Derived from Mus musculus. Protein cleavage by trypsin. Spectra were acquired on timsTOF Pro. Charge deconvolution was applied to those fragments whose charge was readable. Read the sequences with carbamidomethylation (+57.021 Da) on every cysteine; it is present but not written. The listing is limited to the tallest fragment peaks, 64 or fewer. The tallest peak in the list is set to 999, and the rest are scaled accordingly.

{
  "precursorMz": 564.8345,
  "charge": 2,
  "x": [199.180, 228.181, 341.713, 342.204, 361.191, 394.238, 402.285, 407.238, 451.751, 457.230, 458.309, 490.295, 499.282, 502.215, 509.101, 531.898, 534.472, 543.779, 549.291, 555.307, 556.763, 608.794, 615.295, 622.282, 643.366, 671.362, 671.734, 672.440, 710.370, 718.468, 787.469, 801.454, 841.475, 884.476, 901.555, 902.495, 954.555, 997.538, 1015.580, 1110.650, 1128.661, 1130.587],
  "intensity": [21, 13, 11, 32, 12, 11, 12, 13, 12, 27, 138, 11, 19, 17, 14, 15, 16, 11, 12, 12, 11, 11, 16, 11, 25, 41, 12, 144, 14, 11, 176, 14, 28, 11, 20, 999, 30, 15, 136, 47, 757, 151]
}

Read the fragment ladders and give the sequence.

The precursor, m/z 564.8345 with charge state 2+, has neutral mass 1127.654 Da.

Stepping through the y ions from the C-terminus, beginning from water plus a proton (19.018):
y 458.309: +439.291 = a gap of unknown composition
y 672.440: +214.131 = possibly L/I + T (order not shown)
y 787.469: +115.029 = D
y 902.495: +115.026 = D
y 1015.580: +113.085 = L/I
Delta mass, final y ion to intact peptide (MH+): 113.08 = L/I

Take a proton (1.007) as the start and read the b series from the N-terminus:
b 342.204: +341.197 = a gap of unknown composition
b 457.230: +115.026 = D
b 671.362: +214.132 = possibly L/I + T (order not shown)
b 841.475: +170.113 = possibly A + V, or G + L/I (order not shown)
b 954.555: +113.080 = L/I
From the last b ion up to MH+ less water: 156.10 = R

That gives LLDD{214.132}{170.113}LR; these steps do not settle the rest. L stands for leucine or isoleucine, which have the same mass.

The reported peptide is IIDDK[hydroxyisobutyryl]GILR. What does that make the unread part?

214.132 Da is K[hydroxyisobutyryl], whose residues add up to 214.132.
170.113 Da is GI, whose residues add up to 170.106.
Total: 1127.655 Da calculated, 1127.654 Da from the precursor.

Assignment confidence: fairly confident
Assignments: 458.31: y4, 672.44: y5 +K[hydroxyisobutyryl], 787.47: y6 +D, 394.24: y6²⁺, 902.50: y7 +D, 451.75: y7²⁺, 1015.58: y8 +I, 342.20: b3 +IID, 457.23: b4 +D, 671.36: b5 +K[hydroxyisobutyryl], 841.48: b7 +GI, 954.56: b8 +L, 710.37: b6-H2O, 199.18: a2, 643.37: a5, 1128.66: precursor, 502.22: internal-DDK[hydroxyisobutyryl]G